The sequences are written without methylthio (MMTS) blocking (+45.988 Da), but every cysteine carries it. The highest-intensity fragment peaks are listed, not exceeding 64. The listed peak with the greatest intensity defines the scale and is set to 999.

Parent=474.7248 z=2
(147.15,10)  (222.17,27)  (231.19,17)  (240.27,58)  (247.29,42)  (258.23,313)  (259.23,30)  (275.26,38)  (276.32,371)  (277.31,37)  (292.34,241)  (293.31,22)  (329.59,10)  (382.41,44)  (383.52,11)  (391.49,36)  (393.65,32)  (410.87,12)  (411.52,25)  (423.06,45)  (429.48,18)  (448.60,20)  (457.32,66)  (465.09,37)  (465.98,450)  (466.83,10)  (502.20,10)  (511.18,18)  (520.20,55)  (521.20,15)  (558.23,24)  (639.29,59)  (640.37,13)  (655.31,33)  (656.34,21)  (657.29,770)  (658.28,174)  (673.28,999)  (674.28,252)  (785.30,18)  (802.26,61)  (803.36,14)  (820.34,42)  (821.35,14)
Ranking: {"YKHEDEK": "very strong"}
PTMs: none; Precursor error: +0.2 ppm; Share of listed intensity explained: 84%; Cleavages seen: 5 of 6; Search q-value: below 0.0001; Measured neutral mass: 947.435 Da; Order taken from the database: Y1-K2
Annotation:
276.32,y2
520.20,y4
657.29,y5
292.34,b2
558.23,b4
673.28,b5
802.26,b6
258.23,y2-H2O
639.29,y5-H2O
275.26,b2-NH3
655.31,b5-H2O
465.98,precursor-H2O++
521.20,y4 iso1
640.37,y5-H2O iso1
658.28,y5 iso1
674.28,b5 iso1
803.36,b6 iso1

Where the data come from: Derived from Bemisia tabaci. Whole-body proteomes of nine laboratory-reared whitefly populations from two cryptic species (MEAM1 and MED) differing in their ability to transmit Tomato yellow leaf curl virus were compared. The aim was to find insect and bacterial symbiont proteins associated with efficient virus transmission, with three biological and three technical replicates per population. Sample details: material: whole adult insects; medium: cotton seedlings. The proteins were cleaved with trypsin. Tandem mass spectra were obtained on LTQ Orbitrap Velos. Low-resolution MS/MS; allow 0.5 m/z on fragment masses.